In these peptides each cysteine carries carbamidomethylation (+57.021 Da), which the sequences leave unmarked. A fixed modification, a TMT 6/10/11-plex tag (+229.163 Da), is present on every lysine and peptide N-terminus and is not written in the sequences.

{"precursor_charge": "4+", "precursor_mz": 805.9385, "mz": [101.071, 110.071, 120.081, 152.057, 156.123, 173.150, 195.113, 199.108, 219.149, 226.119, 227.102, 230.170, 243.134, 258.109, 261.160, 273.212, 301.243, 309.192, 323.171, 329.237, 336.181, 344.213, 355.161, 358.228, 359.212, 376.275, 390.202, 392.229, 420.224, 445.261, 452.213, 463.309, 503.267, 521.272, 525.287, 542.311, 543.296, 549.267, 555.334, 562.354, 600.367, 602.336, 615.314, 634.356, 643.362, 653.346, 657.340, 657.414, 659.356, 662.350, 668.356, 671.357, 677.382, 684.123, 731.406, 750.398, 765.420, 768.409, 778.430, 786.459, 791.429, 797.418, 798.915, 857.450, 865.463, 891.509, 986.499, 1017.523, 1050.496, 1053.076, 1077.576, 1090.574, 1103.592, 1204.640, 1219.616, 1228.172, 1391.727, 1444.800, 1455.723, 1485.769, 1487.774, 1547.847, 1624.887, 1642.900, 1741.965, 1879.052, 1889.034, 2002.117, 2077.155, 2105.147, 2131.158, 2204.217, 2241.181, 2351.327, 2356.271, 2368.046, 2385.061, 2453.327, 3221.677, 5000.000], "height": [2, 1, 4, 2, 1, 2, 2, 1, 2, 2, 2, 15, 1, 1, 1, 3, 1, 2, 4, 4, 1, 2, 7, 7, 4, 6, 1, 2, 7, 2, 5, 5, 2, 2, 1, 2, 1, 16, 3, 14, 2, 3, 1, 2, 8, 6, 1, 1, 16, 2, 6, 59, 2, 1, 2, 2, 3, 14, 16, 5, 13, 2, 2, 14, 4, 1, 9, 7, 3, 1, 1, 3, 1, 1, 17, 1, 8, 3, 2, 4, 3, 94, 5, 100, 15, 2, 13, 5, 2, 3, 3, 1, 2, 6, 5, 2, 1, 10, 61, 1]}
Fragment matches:
ion	m/z
y1+	376.275
y2+	463.309
y3+	600.367
y5+	857.450
y6+	986.499
y8+	1444.800
y10+	1642.900
y11+	1741.965
y12+	1889.034
y13+	2002.117
y14+	2131.158
y16+	2356.271
y17+	2453.327
b1+	359.212
b3+	543.296
b4+	671.357
b5+	768.409
b6+	865.463
b8+	1090.574
b9+	1219.616
y5-H2O++	420.224
y10-H2O+	1624.887
b3-H2O+	525.287
b4-H2O+	653.346
b5-H2O+	750.398
a4+	643.362
internal-PP	195.113
internal-PT	199.108
internal-QP	226.119
internal-EP	227.102
internal-EI	243.134
internal-QE	258.109
internal-IF	261.160
internal-QPP	323.171
internal-PQE	355.161
internal-EIF	390.202
internal-PPQE	452.213
internal-PPPQE	549.267
internal-PQEIF	615.314
internal-PTTK	657.414
internal-PPPQEI	662.350
internal-PTTKE	786.459
immonium Q	101.071
immonium H	110.071
immonium F	120.081
whole tag	230.170
Sequences that fit:
* Q(+0.98)PSQPPPQEIFVPTTKEPCHSK	0.65
* QPSQ(+0.98)PPPQEIFVPTTKEPCHSK	0.30
Protein: Small proline-rich protein 3 (SPRR3, Q9UBC9); Location: 23-44; Taxon: Homo sapiens

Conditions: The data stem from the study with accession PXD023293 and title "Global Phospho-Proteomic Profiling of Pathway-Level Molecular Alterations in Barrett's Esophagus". The sample material stems from Homo sapiens. The sample: material: esophageal biopsy; multiplexed: Barrett's esophagus, paired adjacent normal and non-Barrett's control biopsies. Proteins were digested with trypsin. MS used: Q Exactive HF-X. Fragment peaks have been charge-reduced to 1+ wherever their charge could be determined.